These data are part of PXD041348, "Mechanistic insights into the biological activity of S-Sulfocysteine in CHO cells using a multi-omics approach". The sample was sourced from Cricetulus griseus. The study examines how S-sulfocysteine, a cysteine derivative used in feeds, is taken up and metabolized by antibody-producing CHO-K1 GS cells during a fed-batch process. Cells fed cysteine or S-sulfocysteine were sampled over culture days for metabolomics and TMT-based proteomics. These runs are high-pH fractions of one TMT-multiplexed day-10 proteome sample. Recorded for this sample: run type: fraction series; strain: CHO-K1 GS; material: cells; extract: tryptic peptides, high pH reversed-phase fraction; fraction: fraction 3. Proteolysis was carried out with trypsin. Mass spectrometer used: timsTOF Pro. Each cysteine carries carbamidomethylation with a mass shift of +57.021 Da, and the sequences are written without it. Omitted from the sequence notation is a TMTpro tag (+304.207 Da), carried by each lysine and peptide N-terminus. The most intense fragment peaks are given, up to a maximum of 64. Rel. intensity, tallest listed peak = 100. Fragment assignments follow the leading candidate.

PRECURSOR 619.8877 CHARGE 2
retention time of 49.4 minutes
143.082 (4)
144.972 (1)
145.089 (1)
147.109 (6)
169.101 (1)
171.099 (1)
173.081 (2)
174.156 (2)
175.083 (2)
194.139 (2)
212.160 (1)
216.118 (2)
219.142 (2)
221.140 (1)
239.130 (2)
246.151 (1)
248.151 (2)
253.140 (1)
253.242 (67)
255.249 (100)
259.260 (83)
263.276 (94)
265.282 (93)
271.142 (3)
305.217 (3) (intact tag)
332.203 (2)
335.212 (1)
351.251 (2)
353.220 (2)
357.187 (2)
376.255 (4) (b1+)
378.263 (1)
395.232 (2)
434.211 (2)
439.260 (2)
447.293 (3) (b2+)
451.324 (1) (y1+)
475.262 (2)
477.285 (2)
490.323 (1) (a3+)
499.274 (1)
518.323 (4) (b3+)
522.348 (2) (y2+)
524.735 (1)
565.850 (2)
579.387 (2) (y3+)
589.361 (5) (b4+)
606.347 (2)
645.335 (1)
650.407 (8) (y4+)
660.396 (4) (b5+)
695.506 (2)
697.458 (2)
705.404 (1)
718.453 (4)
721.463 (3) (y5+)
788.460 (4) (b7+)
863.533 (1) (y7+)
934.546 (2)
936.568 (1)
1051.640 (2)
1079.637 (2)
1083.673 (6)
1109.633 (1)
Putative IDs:
- AAAAAGAK (90%)
Elemental formula: C42[13C]14H97N11[15N]4O15
Theoretical neutral mass: 1237.7640 Da
Error: -2.5 ppm
Share of listed intensity explained: 8%
From protein: H1.10 linker histone (LOC113836998, A0A8C2M9P6)
Protein positions: 161-168
Neutral mass: 1237.761 Da